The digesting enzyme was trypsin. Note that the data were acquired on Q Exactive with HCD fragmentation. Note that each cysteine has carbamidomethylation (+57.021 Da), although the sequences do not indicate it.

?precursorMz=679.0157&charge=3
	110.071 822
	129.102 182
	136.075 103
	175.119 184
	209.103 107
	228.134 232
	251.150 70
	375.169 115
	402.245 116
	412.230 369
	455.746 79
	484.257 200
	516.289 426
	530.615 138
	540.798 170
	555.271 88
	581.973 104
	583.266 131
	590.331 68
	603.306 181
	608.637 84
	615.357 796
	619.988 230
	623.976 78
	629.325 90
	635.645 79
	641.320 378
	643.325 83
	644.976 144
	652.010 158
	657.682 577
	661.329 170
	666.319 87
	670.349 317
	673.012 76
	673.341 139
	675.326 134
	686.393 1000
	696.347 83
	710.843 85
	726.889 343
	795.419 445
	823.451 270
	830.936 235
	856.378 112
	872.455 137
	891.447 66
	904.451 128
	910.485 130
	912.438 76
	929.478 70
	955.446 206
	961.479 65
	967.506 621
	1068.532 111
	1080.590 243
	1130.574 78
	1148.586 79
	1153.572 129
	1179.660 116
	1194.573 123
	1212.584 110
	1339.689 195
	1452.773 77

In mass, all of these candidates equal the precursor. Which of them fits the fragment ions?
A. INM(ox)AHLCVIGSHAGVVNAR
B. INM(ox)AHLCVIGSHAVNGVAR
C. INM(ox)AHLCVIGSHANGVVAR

Option: B; peptide: INM(ox)AHLCVIGSHAVNGVAR. Match counts for b and y ions: 31 for A, 33 for B and 31 for C.

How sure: firm, 99%
Peak annotations: imm(H) 110.071; y_1 175.119; int. AH 209.103; b_2 228.134; int. HL 251.150; b_3 375.169; y_4 402.245; y_8²⁺ 412.230; y_9²⁺ 455.746; y_10²⁺ 484.257; y_5 516.289; y_11²⁺ 540.798; a_5 555.271; b_5 583.266; y_12²⁺ 590.331; y_17³⁺ 603.306; y_6 615.357; y_18³⁺ 641.320; prec-CH4SO³⁺ 657.682; b_12-H2O²⁺ 666.319; y_13²⁺ 670.349; prec-H2O³⁺ 673.012; prec-NH3³⁺ 673.341; b_12²⁺ 675.326; y_7 686.393; b_6 696.347; b_13²⁺ 710.843; y_14²⁺ 726.889; y_15²⁺ 795.419; y_8 823.451; y_16²⁺ 830.936; b_7 856.378; y_17-CH4SO²⁺ 872.455; b_8-CH4SO 891.447; y_17²⁺ 904.451; y_9 910.485; y_18-CH4SO²⁺ 929.478; b_8 955.446; y_18²⁺ 961.479; y_10 967.506; b_9 1068.532; y_11 1080.590; b_11-CH4SO 1148.586; y_12 1179.660; b_11-H2O 1194.573; b_11 1212.584; y_13 1339.689; y_14 1452.773